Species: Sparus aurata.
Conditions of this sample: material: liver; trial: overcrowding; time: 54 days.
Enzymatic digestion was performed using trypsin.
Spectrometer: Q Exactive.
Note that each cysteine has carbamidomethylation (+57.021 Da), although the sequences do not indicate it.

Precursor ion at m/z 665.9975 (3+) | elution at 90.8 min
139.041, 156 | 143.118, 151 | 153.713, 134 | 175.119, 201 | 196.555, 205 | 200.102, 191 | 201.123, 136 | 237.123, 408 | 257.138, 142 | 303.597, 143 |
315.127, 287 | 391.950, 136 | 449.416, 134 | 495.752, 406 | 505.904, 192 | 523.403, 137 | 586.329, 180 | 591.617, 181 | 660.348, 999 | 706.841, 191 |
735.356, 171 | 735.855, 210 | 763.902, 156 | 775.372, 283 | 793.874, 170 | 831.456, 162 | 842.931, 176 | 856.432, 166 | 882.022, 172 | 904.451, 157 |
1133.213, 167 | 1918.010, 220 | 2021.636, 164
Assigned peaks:
* 175.119 = y1
* 200.102 = b3
* 315.127 = b4
* 660.348 = y6
* 706.841 = y12^2
* 735.356 = y13^2
* 735.855 = y13^2 iso1
* 775.372 = y7
Matches:
  AGADIVGINCHLDPMTGVR | highly likely
Modifications: only the fixed ones
Elemental formula: C83H138N26O27S2
Monoisotopic mass: 1994.9666 Da
Explained intensity: 36%
Bond coverage: 7 of 18
Precursor neutral mass: 1994.971 Da
Stretches of unproven order: A1-A3, I5-V6, I8-L12, P14-V18